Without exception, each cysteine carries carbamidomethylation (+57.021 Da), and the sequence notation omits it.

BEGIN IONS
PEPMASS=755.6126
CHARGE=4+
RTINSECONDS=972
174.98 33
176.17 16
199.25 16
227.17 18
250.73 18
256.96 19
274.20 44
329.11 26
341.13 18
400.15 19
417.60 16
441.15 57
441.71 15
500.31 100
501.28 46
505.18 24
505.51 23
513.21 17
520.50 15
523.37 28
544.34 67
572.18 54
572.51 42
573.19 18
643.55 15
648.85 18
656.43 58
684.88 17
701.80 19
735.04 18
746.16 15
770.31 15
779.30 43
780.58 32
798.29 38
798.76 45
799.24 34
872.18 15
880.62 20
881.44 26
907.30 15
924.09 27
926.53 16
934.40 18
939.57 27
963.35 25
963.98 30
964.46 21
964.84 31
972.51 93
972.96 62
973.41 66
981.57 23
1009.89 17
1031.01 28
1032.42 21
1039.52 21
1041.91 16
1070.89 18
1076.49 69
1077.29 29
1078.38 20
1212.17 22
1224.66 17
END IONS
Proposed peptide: RGDGSVPEYDPSSDRHGPATGPQGVPEVR
Match confidence: 99%
Modified residues: none; Calculated mass: 3018.4180 Da; Intensity explained: 40%
Annotation: 174.98 is y_1 | 274.20 is y_2 | 500.31 is y_4 | 250.73 is y_4^2 | 656.43 is y_6 | 881.44 is y_8 | 1039.52 is y_10 | 701.80 is y_14^2 | 779.30 is y_15^2 | 880.62 is y_17^2 | 924.09 is y_18^2 | 972.51 is y_19^2 | 648.85 is y_19^3 | 1224.66 is y_23^2 | 329.11 is b_3 | 572.18 is b_6 | 798.29 is b_8 | 1076.49 is b_10 | 907.30 is b_17^2 | 1041.91 is b_20^2 | 746.16 is b_22^3

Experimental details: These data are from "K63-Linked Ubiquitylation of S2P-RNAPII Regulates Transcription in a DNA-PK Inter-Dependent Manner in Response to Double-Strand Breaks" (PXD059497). Sample organism: Homo sapiens. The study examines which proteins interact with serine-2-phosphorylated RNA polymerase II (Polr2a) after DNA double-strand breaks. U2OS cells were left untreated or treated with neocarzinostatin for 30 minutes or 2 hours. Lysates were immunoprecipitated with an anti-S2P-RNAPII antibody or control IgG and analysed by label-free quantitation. Sample details: strain: U2OS; material: cell lysate immunoprecipitate; treatment: neocarzinostatin; time: 2 h; antibody: S2P-RNAPII; extract: immunoprecipitation, on-bead digestion. The protease used was trypsin. Measured on Orbitrap Fusion Lumos (HCD). Fragment masses are of low resolution, good to about 0.5 m/z.